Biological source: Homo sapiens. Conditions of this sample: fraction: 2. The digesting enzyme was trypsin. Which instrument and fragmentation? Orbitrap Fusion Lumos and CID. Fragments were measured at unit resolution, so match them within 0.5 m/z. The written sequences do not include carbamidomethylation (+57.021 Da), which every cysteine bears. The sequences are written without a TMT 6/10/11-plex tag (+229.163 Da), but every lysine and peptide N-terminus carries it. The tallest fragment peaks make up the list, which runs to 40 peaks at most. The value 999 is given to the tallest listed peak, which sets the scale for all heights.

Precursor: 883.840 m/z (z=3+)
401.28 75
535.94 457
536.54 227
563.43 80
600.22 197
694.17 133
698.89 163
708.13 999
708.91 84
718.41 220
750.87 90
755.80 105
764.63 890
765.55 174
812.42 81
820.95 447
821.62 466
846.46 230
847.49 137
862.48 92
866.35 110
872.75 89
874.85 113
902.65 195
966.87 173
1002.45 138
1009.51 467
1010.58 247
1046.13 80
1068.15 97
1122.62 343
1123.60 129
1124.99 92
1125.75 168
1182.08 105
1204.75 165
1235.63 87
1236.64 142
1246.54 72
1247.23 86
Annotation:
* 401.28 = y3
* 718.41 = y6
* 846.46 = y7
* 1009.51 = y8
* 1122.62 = y9
* 1235.63 = y10
* 535.94 = b6²⁺
* 600.22 = b7²⁺
* 708.13 = b9²⁺
* 764.63 = b10²⁺
* 820.95 = b11²⁺
* 902.65 = b12²⁺
* 966.87 = b13²⁺
* 1002.45 = b14²⁺
* 1124.99 = b16²⁺
* 1182.08 = b17²⁺
* 698.89 = b9-H2O²⁺
* 847.49 = y7 iso1
* 1010.58 = y8 iso1
* 1123.60 = y9 iso1
Proposed peptides: {"KVLGVDQSEILYQAMDIIR": "high"}
Calculated mass: 2648.4977 Da
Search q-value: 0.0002
Protein: Protein arginine N-methyltransferase 3 (PRMT3, O60678)
Protein positions: 280-298